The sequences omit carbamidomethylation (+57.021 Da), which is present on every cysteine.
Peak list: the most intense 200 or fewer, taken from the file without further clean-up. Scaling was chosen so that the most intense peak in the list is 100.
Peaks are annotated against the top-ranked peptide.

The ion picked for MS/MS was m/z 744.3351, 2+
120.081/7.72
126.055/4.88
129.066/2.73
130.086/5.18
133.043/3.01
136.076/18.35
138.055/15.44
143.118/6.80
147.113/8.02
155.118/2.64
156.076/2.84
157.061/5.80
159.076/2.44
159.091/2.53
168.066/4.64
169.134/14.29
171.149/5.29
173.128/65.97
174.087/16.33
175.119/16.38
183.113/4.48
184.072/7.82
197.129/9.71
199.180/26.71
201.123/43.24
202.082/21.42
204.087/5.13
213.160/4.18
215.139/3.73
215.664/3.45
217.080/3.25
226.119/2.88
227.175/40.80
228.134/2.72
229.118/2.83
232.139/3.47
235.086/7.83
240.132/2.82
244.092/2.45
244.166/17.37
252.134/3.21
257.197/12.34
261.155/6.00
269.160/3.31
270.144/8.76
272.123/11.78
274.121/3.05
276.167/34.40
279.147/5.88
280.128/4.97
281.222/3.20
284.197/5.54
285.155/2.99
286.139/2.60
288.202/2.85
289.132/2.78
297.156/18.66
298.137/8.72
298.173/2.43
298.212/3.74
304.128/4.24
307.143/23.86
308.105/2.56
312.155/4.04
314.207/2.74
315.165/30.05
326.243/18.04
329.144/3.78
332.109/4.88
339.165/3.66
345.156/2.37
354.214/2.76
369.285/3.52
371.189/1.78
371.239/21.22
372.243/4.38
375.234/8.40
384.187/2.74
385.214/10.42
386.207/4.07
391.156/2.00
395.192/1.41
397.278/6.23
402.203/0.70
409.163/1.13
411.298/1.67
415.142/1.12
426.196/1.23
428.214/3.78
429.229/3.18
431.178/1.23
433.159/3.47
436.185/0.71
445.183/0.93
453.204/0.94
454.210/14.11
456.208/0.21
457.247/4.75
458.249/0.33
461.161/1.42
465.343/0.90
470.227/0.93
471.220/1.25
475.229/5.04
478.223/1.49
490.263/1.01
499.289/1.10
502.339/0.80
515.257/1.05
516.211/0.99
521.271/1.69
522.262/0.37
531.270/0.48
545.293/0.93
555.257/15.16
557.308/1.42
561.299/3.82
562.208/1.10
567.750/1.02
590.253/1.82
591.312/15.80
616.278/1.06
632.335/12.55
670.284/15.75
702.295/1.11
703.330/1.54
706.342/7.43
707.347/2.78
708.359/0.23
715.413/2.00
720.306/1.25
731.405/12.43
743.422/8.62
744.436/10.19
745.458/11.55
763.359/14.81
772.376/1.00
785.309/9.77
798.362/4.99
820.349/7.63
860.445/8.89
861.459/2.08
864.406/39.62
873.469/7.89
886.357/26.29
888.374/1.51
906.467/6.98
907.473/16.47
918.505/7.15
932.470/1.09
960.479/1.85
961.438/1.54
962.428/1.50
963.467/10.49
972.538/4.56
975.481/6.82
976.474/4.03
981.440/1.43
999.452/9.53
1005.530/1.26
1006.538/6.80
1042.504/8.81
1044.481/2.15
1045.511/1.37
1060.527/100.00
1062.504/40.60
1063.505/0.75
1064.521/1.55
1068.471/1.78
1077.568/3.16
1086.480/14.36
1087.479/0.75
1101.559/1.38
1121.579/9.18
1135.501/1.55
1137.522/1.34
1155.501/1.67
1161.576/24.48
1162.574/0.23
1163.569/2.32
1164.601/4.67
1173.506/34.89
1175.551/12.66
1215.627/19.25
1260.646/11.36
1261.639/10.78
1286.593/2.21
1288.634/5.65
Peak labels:
m/z 147.113: y1
m/z 307.143: y2
m/z 454.210: y3
m/z 555.257: y4
m/z 670.284: y5
m/z 785.309: y6
m/z 886.357: y7
m/z 999.452: y8
m/z 1086.480: y9
m/z 1173.506: y10
m/z 1286.593: y11
m/z 202.082: b2
m/z 315.165: b3
m/z 130.086: y1-NH3
m/z 289.132: y2-H2O
m/z 981.440: y8-H2O
m/z 1068.471: y9-H2O
m/z 1155.501: y10-H2O
m/z 184.072: b2-H2O
m/z 297.156: b3-H2O
m/z 298.137: b3-NH3
m/z 384.187: b4-H2O
m/z 471.220: b5-H2O
m/z 174.087: a2
m/z 332.109: internal TDD
m/z 120.081: Imm-F
m/z 133.043: Imm-C(cam)
m/z 1087.479: y9+i
Candidates:
1) NSISSLTDDTFCK	0.99
Modifications: only the fixed ones; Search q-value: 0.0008; Order not fixed by the main ion series: N1-S2

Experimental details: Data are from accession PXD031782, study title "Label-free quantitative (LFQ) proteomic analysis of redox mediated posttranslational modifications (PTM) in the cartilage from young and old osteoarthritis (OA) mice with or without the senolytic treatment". The sample derives from Mus musculus. The study asks whether intra-articular senolytic treatment (UBX0101, a p53/MDM2 interaction inhibitor) changes oxidative post-translational modifications (advanced glycation and lipoxidation end products) and protein abundance in knee joint cartilage of young and aged mice with surgically induced osteoarthritis. Young (10 week) and aged (19 month) male mice received anterior cruciate ligament transection and then vehicle or UBX0101 injections, and cartilage proteins were analysed by label-free proteomics. Sample details: strain: C57BL/6; material: knee joint cartilage; health: osteoarthritis (anterior cruciate ligament transection). The protease used was trypsin. Measured on Q Exactive HF.